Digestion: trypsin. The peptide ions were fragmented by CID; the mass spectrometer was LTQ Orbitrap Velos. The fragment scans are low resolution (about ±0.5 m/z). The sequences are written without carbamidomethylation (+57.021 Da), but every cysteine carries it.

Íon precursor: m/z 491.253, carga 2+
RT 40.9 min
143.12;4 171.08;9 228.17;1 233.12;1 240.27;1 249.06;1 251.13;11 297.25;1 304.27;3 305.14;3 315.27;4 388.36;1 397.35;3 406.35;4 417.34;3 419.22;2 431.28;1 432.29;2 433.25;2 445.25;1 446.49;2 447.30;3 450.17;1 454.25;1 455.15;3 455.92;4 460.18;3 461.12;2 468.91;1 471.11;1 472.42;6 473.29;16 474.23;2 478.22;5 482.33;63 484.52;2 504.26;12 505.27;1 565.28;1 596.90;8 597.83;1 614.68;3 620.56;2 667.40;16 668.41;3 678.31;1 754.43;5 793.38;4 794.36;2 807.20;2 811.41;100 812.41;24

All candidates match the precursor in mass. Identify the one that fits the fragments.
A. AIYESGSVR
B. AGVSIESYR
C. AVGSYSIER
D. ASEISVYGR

Best fit: C
The number of matched b and y ions is 3 for A, 6 for B, 15 for C and 2 for D.

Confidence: secure
Peak assignments:
143.12	a2
171.08	b2
304.27	y2
315.27	b4
406.35	y7++
417.34	y3
455.92	y8++
460.18	b5-H2O
478.22	b5
482.33	p-H2O++
504.26	y4
505.27	y4 isotope
667.40	y5
668.41	y5 isotope
754.43	y6
793.38	y7-H2O
794.36	y7-H2O isotope
811.41	y7
812.41	y7 isotope